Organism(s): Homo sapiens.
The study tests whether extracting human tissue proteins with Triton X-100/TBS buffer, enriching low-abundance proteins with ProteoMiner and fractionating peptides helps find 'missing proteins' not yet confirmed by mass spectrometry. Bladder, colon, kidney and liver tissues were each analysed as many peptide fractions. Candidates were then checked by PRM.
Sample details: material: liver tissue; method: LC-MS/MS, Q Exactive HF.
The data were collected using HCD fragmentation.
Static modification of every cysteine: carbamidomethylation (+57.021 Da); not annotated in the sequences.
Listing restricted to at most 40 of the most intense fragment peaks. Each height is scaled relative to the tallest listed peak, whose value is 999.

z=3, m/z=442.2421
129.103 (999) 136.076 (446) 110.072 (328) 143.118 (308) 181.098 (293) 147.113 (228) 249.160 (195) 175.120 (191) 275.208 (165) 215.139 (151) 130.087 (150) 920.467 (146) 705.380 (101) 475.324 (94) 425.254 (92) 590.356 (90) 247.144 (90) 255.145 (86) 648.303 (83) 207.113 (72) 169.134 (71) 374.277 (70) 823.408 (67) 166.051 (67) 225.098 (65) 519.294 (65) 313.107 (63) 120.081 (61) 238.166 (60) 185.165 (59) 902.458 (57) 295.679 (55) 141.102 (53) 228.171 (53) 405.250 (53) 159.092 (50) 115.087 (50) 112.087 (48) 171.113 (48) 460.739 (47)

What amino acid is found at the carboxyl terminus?
Residue: lysine (K).

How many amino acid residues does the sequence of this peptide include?
Length: 12 residues.

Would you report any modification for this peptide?
The answer is no.

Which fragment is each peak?
y1+ +K: 147.113
y2+ +K: 275.208
y3+ +V: 374.277
y4+ +T: 475.324
y4++: 238.166
y5+ +D: 590.356
y5++: 295.679
y6+ +D: 705.380
y9+ +GGT: 920.467
y9++: 460.739
b3+ +KYL: 405.250
b5+ +GG: 519.294
y1-H2O+: 129.103
y1-NH3+: 130.087
y9-H2O+: 902.458
imm(Y): 136.076

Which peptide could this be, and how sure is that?
#1 KYLGGTDDTVKK: 99%

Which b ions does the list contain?
b3 and b5.

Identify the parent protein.
Liver carboxylesterase 1 (CES1, P23141), residues 402 to 413.

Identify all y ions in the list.
y1, y2, y3, y4, y5, y6 and y9.

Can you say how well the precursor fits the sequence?
A theoretical m/z of 442.2418 puts the error at +0.8 ppm.